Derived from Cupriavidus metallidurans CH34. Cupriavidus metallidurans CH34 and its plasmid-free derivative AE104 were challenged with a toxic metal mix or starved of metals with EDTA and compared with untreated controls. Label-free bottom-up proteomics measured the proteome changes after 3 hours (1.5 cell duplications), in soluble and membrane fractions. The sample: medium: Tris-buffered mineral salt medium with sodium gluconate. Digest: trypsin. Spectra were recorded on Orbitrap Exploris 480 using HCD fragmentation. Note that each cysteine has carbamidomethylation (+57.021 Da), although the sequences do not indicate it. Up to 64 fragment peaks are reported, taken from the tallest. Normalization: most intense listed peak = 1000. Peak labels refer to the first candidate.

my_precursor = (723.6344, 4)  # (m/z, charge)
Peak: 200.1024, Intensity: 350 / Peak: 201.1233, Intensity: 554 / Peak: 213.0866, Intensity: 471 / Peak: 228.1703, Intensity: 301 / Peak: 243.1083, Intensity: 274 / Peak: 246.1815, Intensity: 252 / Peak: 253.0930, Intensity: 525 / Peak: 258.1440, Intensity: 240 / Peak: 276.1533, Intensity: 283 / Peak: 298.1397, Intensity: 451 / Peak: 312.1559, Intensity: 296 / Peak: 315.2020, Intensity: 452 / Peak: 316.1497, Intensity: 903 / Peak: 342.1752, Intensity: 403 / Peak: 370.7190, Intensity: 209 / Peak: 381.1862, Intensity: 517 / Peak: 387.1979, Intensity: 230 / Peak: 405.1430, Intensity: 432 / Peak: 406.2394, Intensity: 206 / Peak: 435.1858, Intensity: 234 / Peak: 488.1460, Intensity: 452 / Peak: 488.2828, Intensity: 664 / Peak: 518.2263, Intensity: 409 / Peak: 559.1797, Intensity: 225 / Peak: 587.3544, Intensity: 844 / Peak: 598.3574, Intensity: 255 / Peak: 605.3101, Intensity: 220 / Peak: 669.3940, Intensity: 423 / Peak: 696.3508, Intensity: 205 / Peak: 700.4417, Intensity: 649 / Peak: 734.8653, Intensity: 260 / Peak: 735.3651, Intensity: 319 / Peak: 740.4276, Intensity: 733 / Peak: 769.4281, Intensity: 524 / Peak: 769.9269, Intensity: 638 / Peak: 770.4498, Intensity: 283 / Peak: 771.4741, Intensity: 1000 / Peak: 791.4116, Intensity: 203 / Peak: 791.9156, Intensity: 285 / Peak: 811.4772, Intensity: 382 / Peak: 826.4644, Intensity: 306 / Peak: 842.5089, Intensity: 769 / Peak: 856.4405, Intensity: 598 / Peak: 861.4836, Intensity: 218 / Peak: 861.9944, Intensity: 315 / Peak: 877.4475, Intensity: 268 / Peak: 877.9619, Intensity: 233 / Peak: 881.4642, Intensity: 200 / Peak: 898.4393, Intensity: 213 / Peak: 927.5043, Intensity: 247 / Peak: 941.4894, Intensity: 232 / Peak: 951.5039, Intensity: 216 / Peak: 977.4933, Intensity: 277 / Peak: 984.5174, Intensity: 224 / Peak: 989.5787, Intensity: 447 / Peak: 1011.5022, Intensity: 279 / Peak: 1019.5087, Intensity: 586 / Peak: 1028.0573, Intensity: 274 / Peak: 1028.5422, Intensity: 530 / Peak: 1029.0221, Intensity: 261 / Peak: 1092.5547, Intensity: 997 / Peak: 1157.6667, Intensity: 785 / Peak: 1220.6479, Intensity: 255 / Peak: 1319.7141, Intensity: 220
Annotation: y10 = 1092.55 | b7 = 740.43 | b6 = 669.39 | internal AAAQ = 342.18 | b8 = 811.48 | internal AGA = 200.10 | y2 = 276.15 | y9-H2O = 977.49 | y16^2 = 877.45 | b5 = 598.36 | y11 = 1220.65 | b2 = 258.14 | internal N[Deamidated]GYV = 435.19 | y18^2 = 941.49 | y5 = 605.31 | y12 = 1319.71 | b7^2 = 370.72 | b8^2 = 406.24
Top hit: KENIIAAAQAGAN[Deamidated]GYVVKPFTAATLDEK
Match confidence: leaning
Other possibilities: -
Measured neutral mass: 2890.508 Da